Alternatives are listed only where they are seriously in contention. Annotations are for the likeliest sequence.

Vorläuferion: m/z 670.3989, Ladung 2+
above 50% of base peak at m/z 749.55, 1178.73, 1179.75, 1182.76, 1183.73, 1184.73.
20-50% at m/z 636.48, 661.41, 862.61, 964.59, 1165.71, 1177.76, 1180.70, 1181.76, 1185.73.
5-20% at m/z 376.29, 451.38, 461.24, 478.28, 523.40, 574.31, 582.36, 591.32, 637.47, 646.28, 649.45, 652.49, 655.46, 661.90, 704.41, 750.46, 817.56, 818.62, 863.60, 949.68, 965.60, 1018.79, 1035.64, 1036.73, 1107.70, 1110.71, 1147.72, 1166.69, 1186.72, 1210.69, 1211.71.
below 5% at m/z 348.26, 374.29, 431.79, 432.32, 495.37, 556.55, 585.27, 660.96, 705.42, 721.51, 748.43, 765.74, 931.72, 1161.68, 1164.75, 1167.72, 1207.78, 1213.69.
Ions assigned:
478.28 y4+
591.32 y5+
704.41 y6+
817.56 y7+
964.59 y8+
376.29 b1+
523.40 b2+
636.48 b3+
749.55 b4+
862.61 b5+
949.68 b6+
1036.73 b7+
1165.71 b8+
374.29 y3-NH3+
461.24 y4-NH3+
574.31 y5-NH3+
931.72 b6-H2O+
1147.72 b8-H2O+
348.26 a1+
495.37 a2+
721.51 a4+
661.41 precursor-H2O++
637.47 b3+ 13C
705.42 y6+ 13C
750.46 b4+ 13C
818.62 y7+ 13C
863.60 b5+ 13C
965.60 y8+ 13C
1166.69 b8+ 13C
Peptide matches:
  [TMTpro]-AFLLLSSER | 0.99
Modified residues: a TMTpro tag on the N-terminus
Theoretical neutral mass: 1338.7832 Da
Precursor mass error: +0.0 ppm
Matched intensity: 39%
Bonds covered: 8 of 8
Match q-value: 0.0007
Measured neutral mass: 1338.783 Da
Order not fixed by the main ion series: none

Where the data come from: Derived from Macaca mulatta. Recorded for this sample: run type: fraction series; material: seminal fluid; mixed conditions: pre-THC, moderate THC, heavy THC and post-discontinuation samples plus pooled reference. The digest was prepared with trypsin. The peptides were measured on Orbitrap Fusion. Expect fragment mass errors of up to 0.5 m/z.